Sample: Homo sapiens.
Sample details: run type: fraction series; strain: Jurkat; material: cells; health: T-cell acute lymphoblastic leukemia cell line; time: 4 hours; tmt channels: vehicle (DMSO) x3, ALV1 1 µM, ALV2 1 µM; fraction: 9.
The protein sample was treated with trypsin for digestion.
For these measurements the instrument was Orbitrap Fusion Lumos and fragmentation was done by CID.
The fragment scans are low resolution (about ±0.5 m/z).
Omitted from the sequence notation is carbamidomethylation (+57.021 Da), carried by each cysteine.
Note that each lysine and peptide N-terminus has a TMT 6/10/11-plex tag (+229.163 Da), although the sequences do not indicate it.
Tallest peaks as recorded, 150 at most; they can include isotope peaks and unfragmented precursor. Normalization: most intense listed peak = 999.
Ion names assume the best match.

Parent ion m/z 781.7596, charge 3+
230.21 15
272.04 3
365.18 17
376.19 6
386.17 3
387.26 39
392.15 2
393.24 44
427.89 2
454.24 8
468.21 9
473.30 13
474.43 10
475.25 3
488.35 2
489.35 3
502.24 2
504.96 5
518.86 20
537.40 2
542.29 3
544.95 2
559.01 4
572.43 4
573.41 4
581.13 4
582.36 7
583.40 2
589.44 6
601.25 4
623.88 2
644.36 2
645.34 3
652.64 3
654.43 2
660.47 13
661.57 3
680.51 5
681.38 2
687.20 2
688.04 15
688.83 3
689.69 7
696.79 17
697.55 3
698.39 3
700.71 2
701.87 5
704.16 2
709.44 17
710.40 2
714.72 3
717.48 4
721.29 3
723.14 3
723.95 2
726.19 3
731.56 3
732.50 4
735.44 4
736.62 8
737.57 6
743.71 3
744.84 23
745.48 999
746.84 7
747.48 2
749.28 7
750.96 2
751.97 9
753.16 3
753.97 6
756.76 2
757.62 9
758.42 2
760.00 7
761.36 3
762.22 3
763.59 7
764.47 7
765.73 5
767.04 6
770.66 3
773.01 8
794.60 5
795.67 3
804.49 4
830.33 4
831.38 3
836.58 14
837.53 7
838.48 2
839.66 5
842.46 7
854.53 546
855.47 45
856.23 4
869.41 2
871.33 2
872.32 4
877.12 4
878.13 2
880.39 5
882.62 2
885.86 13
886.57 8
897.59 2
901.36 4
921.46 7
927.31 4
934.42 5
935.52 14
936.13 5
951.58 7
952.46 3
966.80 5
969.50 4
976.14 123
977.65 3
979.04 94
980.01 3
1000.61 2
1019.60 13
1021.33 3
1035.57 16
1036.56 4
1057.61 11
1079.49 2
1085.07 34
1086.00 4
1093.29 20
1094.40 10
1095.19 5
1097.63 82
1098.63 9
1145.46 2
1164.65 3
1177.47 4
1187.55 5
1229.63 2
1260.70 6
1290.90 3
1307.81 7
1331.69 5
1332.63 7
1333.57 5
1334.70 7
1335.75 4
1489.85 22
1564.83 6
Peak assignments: y3 +LVR = 387.26, y8 = 854.53, y10 +QD = 1097.63, y18^2 = 976.14, b1 +Y = 393.24, b11 = 1489.85, b11^2 = 745.48, b16^2 = 979.04, b18^2 +LV = 1085.07, y8+i = 855.47, y10+i = 1098.63
Sequences that fit:
* YPVAGYRPLQDPPSADLVR [99%]
Precursor mass error: -0.7 ppm; Matched intensity: 73%; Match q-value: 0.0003; Protein: E3 ubiquitin-protein ligase RNF123 (RNF123, Q5XPI4); Species: Homo sapiens; Observed mass: 2342.257 Da